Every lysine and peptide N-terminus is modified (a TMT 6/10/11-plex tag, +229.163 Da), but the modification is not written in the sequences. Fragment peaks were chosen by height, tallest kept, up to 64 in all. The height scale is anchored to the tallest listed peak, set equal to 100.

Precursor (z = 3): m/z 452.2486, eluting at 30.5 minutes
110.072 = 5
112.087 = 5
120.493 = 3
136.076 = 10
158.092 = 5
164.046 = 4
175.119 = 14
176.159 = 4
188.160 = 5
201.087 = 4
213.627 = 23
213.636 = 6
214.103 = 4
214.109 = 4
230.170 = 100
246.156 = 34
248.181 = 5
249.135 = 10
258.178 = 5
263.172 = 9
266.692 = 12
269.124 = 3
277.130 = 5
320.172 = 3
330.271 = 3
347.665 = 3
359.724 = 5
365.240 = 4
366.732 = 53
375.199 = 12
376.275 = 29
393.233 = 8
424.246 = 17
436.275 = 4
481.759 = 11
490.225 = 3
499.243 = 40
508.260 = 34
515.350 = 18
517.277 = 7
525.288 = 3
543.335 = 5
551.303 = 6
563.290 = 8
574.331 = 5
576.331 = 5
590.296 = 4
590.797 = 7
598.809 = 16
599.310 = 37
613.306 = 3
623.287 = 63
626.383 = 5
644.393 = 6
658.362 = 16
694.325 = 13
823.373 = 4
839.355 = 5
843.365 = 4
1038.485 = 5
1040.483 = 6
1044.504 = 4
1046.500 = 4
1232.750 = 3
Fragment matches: 376.275 y1 +K; 266.692 y2++ +R; 366.732 y4++ +AE; 424.246 y5++ +D; 481.759 y6++ +D; 393.233 b1 +Y; 508.260 b2 +D; 623.287 b3 +D; 694.325 b4 +A; 823.373 b5 +E; 515.350 y2-NH3; 258.178 y2-NH3++; 644.393 y3-NH3; 365.240 a1; 112.087 imm R-NH3; 136.076 imm Y; 230.170 intact tag
Match: YDDAERK
Probability correct: 0.99
Mass error: -4.0 ppm; Intensity explained: 51%; Taxon: Equus caballus; Neutral mass: 1353.724 Da; Order not shown by the fragments: none

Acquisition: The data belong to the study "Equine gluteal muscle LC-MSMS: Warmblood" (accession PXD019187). Sampled organism(s): Equus caballus. Sample conditions: strain: Warmblood; material: gluteus medius muscle; mixed groups: myofibrillar myopathy and control horses in one TMT10 set; extract: RIPA buffer protein extract, tryptic peptides. The protease used was trypsin. The instrument in this experiment was Q Exactive HF.